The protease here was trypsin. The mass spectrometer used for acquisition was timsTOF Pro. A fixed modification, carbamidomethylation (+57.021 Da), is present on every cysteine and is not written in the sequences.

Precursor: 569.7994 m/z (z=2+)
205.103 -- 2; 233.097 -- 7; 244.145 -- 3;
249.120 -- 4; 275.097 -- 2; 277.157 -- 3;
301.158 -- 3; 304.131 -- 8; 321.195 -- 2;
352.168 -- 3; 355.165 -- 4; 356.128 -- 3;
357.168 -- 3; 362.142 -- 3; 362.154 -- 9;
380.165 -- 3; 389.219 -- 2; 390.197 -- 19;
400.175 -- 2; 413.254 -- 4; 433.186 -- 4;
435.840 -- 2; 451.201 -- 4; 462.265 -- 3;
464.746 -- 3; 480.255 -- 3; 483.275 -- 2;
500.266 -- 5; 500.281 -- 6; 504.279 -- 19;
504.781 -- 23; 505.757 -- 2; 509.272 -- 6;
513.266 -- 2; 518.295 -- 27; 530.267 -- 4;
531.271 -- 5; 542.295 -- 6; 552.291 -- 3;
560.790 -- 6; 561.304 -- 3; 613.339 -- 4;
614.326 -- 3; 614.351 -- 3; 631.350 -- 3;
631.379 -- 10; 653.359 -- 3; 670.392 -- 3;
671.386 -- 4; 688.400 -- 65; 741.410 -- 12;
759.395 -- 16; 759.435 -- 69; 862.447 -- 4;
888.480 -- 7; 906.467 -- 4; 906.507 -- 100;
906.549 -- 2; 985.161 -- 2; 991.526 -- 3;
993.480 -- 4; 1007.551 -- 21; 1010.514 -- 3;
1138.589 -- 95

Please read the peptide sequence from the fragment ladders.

At charge 2+, a precursor m/z of 569.7994 gives a neutral mass of 1137.584 Da.

y ladder (C-terminus first), start = water + proton (19.018):
y 390.197: +371.179 = an open gap
y 518.295: +128.098 = K
y 631.379: +113.084 = L/I
y 688.400: +57.021 = G
y 759.435: +71.035 = A
y 906.507: +147.072 = F
y 1007.551: +101.044 = T
How far from the last y ion to MH+? 131.04 = M

b series, read from the N-terminus, starting from a proton (1.007):
b2 233.097: +232.090 = a gap (could be M + T, in either order)
b3 380.165: +147.068 = F
b4 451.201: +71.036 = A

Putting the steps together: MTFAGLK<gap 371.179>. This is not a full sequence. I and L are not distinguished.

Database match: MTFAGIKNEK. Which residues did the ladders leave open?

- NEK: calculated 371.180, observed 371.179
Its calculated mass is 1137.585 Da, and the precursor gives 1137.584.

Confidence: near certain
Ion assignments: 205.103 -> a2, 233.097 -> b2, 352.168 -> a3, 362.154 -> b3-18, 380.165 -> b3, 389.219 -> internal FAGI, 390.197 -> y3, 413.254 -> internal GIKN, 433.186 -> b4-18, 451.201 -> b4, 500.281 -> y4-18, 504.279 -> y9^2, 504.781 -> y9^2+i, 518.295 -> y4, 560.790 -> p-18^2, 614.351 -> y5-17, 631.379 -> y5, 670.392 -> y6-18, 688.400 -> y6, 759.435 -> y7, 906.507 -> y8, 1007.551 -> y9, 1138.589 -> p